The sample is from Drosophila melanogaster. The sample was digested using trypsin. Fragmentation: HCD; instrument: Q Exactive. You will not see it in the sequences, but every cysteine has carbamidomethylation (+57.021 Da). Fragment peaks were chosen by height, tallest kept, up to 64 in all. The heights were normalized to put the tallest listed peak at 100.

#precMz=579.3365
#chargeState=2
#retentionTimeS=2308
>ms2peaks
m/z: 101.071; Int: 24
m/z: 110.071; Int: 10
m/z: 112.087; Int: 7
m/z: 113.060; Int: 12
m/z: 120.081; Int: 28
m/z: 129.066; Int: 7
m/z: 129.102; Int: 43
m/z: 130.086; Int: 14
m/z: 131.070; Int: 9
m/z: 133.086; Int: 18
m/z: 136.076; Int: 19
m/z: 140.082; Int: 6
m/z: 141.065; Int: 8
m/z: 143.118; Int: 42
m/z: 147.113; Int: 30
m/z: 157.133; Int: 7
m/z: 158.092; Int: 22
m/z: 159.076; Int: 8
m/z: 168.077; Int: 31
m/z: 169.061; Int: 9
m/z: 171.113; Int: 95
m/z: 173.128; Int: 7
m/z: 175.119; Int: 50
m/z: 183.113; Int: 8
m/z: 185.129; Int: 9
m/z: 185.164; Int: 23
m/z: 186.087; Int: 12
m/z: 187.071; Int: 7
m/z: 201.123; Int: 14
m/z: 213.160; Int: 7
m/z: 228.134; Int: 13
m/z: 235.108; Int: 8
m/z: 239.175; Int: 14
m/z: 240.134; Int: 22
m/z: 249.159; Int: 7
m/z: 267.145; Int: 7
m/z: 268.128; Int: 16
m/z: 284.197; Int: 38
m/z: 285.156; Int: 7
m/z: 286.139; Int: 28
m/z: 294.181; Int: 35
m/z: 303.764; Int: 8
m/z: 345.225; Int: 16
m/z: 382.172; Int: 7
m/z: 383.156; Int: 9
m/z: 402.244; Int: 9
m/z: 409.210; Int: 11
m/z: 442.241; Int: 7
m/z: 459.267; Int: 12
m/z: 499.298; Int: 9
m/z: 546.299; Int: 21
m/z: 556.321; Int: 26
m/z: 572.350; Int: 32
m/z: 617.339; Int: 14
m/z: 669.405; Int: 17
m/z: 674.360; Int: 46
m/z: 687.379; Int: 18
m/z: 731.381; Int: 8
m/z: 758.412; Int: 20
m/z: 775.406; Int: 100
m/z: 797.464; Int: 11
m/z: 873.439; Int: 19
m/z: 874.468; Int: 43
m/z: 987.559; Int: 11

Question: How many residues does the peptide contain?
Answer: Length: 13 residues.

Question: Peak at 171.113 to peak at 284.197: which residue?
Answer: Gap 113.084: leucine or isoleucine (L/I), residue mass 113.084.

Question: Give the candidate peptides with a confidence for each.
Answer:
1. VALVTGAGSGIGR [98%]

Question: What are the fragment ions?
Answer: {"y9": 775.406, "b2": 171.113, "y1": 175.119, "y8": 674.360, "y10": 874.468, "a2": 143.118, "b3": 284.197, "int GA-CO": 101.071, "int LV-CO": 185.164, "y1-NH3": 158.092, "y6": 546.299, "y3": 345.225, "int VT": 201.123, "y7": 617.339, "int GIG": 228.134, "int GAG": 186.087, "y11": 987.559, "int AL": 185.129, "y4": 402.244, "int TG-H2O": 141.065, "int VT-H2O": 183.113, "int TG": 159.076, "R-NH3 immonium": 112.087, "int VT-CO": 173.128, "int AL-CO": 157.133, "int LV": 213.160, "int GA": 129.066}